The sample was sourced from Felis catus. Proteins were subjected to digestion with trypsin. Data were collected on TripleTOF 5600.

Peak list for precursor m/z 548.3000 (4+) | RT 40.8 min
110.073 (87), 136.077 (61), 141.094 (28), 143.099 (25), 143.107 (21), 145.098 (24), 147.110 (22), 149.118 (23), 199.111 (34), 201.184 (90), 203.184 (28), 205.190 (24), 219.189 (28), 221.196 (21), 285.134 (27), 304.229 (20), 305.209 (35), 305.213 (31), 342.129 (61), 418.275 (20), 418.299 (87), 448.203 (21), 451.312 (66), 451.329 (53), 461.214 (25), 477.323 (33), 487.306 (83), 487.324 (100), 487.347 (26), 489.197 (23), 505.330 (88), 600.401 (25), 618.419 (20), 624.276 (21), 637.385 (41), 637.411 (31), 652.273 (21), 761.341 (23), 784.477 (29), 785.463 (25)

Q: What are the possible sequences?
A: (itraq8)-LSLPEDFYHFWK(itraq8)
Estimated probability: 99%

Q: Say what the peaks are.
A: {"451.312": "y1", "637.385": "y2", "784.477": "y3", "418.299": "b1", "505.330": "b2", "618.419": "b3", "487.324": "b2-H2O", "600.401": "b3-H2O", "342.129": "internal PED", "448.203": "internal FYH", "489.197": "internal PEDF", "110.073": "Imm-H", "136.077": "Imm-Y", "305.213": "tag ion"}

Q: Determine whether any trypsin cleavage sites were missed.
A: No site was missed.

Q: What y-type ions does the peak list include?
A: y1, y2 and y3.

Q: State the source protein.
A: Histone PARylation factor 1 (HPF1, A0ABI7WX54), residues 47 to 58.

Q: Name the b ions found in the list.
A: b1, b2 and b3.